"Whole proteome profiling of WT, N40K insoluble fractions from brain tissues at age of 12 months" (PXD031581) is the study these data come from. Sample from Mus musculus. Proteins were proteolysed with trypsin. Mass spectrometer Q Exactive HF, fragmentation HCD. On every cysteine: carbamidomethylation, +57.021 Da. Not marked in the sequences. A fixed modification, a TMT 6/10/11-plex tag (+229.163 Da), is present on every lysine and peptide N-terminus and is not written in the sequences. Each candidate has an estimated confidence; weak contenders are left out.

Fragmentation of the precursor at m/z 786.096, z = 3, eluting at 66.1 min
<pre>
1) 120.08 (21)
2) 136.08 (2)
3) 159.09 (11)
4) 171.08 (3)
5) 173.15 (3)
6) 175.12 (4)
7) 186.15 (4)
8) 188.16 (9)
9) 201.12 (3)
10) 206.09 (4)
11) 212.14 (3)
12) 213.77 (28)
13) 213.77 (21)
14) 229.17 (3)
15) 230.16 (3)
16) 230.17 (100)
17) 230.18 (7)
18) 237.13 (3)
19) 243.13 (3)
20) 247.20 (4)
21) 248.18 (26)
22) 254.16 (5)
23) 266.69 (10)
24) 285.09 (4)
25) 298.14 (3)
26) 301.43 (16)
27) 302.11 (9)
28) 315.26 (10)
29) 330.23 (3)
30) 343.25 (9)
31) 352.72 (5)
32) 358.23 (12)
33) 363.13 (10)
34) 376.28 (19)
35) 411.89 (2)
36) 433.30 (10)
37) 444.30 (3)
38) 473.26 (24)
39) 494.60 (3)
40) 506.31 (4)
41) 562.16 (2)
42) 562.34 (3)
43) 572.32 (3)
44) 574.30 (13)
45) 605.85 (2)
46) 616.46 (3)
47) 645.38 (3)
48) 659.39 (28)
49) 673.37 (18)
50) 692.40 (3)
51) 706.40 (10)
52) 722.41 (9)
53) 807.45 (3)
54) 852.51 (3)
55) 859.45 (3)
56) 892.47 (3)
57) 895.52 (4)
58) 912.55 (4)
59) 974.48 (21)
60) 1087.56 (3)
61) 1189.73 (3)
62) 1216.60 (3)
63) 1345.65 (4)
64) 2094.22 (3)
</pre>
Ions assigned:
tag ion 230.17
y(4) 659.39
b(2) 473.26
b(6) 974.48
y(1) 376.28
b(4) 673.37
b(3) 574.30
b(1) 358.23
W immonium 159.09
y(2) 433.30
y(6) 912.55
y(7)++ 506.31
b(9) 1345.65
y(6)-NH3 895.52
y(3) 562.34
a(4) 645.38
b(8) 1216.60
b(5) 859.45
a(1) 330.23
b(7) 1087.56
Likeliest peptide: QDTVWDIEEVPRPEGK
ID confidence: 0.90
PTMs: only the fixed ones
Bonds covered: 14 of 15
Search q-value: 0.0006
Protein match: Trinucleotide repeat-containing gene 6B protein (Tnrc6b, Q8BKI2)
Location: 667-682
Organism: Mus musculus
Order not fixed by the main ion series: P11-R12